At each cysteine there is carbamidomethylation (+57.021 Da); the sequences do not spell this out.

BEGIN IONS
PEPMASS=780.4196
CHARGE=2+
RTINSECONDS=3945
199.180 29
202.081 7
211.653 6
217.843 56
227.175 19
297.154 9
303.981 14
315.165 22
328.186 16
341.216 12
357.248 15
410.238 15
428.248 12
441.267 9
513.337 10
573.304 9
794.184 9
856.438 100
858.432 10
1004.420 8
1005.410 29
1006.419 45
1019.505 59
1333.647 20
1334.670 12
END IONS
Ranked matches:
* LINSLYPSGEEPIK (0.90)
Molecular formula: C71H114N16O23 | Precursor mass error: +0.2 ppm | Organism: Danio rerio | Residues whose order the peaks leave open: P7-E11, P12-K14
Peak labels:
mz,ion
357.248,y3
856.438,y8
1019.505,y9
1333.647,y12
227.175,b2
341.216,b3
428.248,b4
410.238,b4-H2O
199.180,a2
202.081,internal NS
297.154,internal INS-H2O
315.165,internal INS

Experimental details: The origin of the sample is Danio rerio. Conditions of this sample: material: photoreceptor outer segments (retina); genotype: bbs1 knockout; time: adult, 5 months; extract: sucrose gradient enriched outer segments. Cleavage enzyme: trypsin. Acquired on Q Exactive HF with HCD.